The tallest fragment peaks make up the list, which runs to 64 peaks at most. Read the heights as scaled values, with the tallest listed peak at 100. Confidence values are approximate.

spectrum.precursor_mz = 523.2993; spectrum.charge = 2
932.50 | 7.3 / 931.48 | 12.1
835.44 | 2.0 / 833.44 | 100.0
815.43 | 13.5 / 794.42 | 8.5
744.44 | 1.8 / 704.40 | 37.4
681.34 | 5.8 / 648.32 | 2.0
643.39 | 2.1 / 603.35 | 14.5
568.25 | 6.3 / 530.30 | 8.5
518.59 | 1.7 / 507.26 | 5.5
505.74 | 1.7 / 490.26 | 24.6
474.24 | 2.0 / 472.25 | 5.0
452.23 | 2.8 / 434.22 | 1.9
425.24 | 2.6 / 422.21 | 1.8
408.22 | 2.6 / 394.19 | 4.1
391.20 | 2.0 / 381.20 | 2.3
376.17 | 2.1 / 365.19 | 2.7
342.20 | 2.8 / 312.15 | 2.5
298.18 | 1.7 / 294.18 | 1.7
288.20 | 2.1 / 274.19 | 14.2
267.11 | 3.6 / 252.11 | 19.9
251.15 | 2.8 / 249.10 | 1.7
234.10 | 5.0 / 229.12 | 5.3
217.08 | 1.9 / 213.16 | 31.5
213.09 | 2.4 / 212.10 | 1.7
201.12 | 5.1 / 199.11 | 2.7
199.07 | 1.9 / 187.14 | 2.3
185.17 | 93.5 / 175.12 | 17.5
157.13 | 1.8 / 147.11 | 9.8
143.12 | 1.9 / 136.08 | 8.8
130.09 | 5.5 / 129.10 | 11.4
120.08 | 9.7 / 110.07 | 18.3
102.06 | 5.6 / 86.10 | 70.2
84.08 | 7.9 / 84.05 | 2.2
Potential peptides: {"LVETLSEVR": "99%"}
Elemental formula: C45H80N12O16; Bond coverage: 7 of 8; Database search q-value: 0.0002; Protein: Coatomer subunit beta (SMACR_07343, A0A8S8ZH61); Location: 438-446; Organism: Sordaria macrospora
Peaks accounted for:
m/z 833.44: y7
m/z 185.17: a2
m/z 86.10: imm. L/I
m/z 704.40: y6
m/z 213.16: b2
m/z 490.26: y4
m/z 175.12: y1
m/z 603.35: y5
m/z 274.19: y2
m/z 815.43: y7-H2O
m/z 932.50: y8
m/z 102.06: imm. E
m/z 229.12: int. VE
m/z 201.12: int. LS
m/z 472.25: y4-H2O
m/z 342.20: b3
m/z 425.24: b4-H2O
m/z 408.22: y7-H2O^2
m/z 84.05: imm. E-H2O
m/z 217.08: int. SE
m/z 199.07: int. SE-H2O

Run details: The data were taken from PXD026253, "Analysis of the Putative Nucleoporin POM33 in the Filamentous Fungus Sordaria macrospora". Biological source: Sordaria macrospora. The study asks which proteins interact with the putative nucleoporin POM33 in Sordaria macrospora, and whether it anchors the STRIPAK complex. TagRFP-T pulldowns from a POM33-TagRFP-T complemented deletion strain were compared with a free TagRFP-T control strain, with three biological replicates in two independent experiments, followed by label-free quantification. Peptides were produced with trypsin as the protease. Data were collected on Q Exactive HF. Processing: isotope clusters collapsed and converted to charge 1; other peaks left as measured.